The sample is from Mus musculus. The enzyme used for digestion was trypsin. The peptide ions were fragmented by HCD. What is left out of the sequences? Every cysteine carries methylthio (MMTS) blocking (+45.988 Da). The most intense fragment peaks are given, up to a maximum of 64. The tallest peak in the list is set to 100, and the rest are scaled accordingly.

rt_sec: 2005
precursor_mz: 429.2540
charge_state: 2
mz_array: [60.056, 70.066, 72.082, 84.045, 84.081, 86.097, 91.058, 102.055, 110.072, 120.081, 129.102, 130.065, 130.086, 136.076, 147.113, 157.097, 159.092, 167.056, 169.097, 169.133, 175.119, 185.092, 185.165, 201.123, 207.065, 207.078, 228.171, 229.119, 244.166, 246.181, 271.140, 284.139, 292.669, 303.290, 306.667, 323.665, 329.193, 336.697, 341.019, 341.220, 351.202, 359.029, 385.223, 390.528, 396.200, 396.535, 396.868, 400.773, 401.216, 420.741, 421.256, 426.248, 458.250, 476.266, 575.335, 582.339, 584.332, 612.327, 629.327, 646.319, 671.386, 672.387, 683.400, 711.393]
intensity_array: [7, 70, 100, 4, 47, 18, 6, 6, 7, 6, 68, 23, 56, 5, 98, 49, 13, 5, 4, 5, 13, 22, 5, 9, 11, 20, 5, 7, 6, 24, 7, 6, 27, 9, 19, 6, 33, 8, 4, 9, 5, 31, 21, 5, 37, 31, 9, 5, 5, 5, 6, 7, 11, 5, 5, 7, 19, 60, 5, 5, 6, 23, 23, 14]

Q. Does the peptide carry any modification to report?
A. Modifications to report: none.

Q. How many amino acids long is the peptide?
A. Number of residues: 7.

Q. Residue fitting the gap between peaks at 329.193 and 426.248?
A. For a gap of 97.055, the match is proline (P), with residue mass 97.053.

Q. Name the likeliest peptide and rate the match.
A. {"RTAPWVK": "95%"}

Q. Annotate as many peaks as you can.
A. 70.066 [immonium P] | 72.082 [immonium V] | 84.081 [immonium K-NH3] | 129.102 [y1-H2O] | 130.086 [y1-NH3] | 147.113 [y1] | 159.092 [immonium W] | 169.097 [internal-AP] | 228.171 [y2-H2O] | 246.181 [y2] | 284.139 [internal-PW] | 306.667 [b5 2+] | 329.193 [b3] | 351.202 [y6 2+] | 420.741 [parent-NH3 2+] | 426.248 [b4] | 584.332 [a5] | 612.327 [b5] | 683.400 [a6] | 711.393 [b6]